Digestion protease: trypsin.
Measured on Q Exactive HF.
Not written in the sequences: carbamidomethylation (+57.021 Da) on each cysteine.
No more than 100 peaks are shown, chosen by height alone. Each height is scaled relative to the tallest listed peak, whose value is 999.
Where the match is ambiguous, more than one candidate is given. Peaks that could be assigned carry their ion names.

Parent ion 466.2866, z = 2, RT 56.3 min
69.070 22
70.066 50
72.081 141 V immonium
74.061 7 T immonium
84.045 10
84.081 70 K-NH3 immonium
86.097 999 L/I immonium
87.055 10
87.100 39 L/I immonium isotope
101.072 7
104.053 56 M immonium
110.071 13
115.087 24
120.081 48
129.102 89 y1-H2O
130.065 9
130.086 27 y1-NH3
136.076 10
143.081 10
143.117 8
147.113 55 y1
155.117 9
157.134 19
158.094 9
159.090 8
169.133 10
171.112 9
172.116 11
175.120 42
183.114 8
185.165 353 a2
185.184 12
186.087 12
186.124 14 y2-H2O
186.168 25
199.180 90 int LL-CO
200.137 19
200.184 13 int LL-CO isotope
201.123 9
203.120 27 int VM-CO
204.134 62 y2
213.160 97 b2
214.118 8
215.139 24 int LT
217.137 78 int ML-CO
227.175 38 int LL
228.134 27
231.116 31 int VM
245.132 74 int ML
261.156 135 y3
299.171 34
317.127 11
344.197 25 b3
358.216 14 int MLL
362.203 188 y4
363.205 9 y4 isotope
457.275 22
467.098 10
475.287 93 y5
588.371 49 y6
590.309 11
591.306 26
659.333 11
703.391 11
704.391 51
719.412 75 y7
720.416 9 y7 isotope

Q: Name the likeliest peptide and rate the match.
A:
1) IVMLLTGGK - 99%

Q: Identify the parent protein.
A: Aspartate--tRNA(Asp/Asn) ligase (aspS, A0A1I7NQC1, Hyphomicrobium facile), residues 551 to 559 (not unique: other genes encoding it, 1).